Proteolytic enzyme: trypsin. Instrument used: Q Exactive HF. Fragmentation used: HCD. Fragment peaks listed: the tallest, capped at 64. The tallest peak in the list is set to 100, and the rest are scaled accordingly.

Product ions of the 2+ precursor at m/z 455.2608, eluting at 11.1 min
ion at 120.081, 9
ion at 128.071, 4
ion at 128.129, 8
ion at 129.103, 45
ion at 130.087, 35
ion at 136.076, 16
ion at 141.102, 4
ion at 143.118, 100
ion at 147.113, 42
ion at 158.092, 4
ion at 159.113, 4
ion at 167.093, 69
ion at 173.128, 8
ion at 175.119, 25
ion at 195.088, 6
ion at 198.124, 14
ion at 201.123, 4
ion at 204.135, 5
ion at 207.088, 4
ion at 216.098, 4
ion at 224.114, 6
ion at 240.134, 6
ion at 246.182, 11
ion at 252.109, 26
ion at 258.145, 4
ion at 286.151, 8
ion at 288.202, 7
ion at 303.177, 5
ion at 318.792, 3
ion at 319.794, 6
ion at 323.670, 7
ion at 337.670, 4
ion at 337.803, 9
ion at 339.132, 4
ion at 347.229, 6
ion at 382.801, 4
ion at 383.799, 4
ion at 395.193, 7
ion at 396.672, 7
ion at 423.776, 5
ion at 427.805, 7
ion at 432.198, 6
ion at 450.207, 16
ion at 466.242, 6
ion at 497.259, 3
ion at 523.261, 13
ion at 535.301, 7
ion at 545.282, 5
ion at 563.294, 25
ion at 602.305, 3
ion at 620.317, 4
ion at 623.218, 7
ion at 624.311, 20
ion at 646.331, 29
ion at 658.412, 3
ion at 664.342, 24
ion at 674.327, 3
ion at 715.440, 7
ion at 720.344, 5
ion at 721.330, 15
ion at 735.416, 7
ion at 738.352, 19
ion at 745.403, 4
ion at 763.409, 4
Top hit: H[Carbamidomethyl]GPTITVK [about even, 55%]; alternatively [Carbamidomethyl]-HGPTITVK [less likely, 30%]
The doubt is over which residue is modified.
Precursor neutral mass: 908.507 Da
Ions assigned, assuming the first: 129.103: y1-H2O; 130.087: y1-NH3; 147.113: y1; 167.093: a1; 173.128: internal-TV-CO; 201.123: internal-TV; 224.114: a2; 246.182: y2; 252.109: b2; 323.670: b6-H2O^2; 347.229: y3; 432.198: b4-H2O; 450.207: b4; 535.301: a5; 545.282: b5-H2O; 563.294: b5; 646.331: b6-H2O; 658.412: y6; 664.342: b6; 715.440: y7; 735.416: a7; 745.403: b7-H2O; 763.409: b7